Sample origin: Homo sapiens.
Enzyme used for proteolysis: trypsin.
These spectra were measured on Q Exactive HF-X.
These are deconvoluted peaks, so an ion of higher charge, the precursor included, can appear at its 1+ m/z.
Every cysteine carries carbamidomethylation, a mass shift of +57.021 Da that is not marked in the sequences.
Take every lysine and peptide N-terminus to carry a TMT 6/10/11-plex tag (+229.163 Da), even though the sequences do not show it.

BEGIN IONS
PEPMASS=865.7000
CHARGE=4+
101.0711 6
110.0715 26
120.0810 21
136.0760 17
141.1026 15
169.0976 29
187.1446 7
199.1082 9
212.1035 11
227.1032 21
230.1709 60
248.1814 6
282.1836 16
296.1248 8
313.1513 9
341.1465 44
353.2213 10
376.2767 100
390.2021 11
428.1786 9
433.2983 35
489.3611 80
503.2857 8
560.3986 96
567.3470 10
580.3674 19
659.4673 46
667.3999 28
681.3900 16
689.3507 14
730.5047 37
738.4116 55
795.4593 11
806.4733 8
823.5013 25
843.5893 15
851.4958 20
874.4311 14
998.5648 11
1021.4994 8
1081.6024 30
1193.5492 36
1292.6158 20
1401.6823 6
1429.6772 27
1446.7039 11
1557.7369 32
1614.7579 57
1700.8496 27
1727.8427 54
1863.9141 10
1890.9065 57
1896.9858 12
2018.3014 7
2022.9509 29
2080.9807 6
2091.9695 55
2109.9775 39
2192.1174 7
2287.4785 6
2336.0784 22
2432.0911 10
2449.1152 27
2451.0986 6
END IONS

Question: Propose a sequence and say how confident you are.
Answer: CIGEGQFGDVHQGIYMSPENPALAVAIK
Posterior probability: 99%
Next best: nothing close

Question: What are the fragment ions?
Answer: 376.2767 [y1]; 489.3611 [y2]; 560.3986 [y3]; 659.4673 [y4]; 730.5047 [y5]; 843.5893 [y6]; 390.2021 [b1]; 503.2857 [b2]; 689.3507 [b4]; 874.4311 [b6]; 1021.4994 [b7]; 1193.5492 [b9]; 1292.6158 [b10]; 1429.6772 [b11]; 1557.7369 [b12]; 1614.7579 [b13]; 1727.8427 [b14]; 1890.9065 [b15]; 2449.1152 [b20]; 2091.9695 [b17-NH3]; 2432.0911 [b20-NH3]; 1401.6823 [a11]; 141.1026 [int PA-CO]; 169.0976 [int PA]; 199.1082 [int PE-CO]; 212.1035 [int NP]; 227.1032 [int PE]; 282.1836 [int PAL]; 341.1465 [int PEN]; 353.2213 [int PALA]; 428.1786 [int SPEN]; 101.0711 [Imm-Q]; 110.0715 [Imm-H]; 120.0810 [Imm-F]; 136.0760 [Imm-Y]; 230.1709 [cleaved tag]

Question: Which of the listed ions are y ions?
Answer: y1, y2, y3, y4, y5 and y6.

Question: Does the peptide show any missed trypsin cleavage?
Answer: No missed cleavages.

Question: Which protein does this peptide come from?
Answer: Focal adhesion kinase 1 (PTK2, Q05397), residues 427 to 454.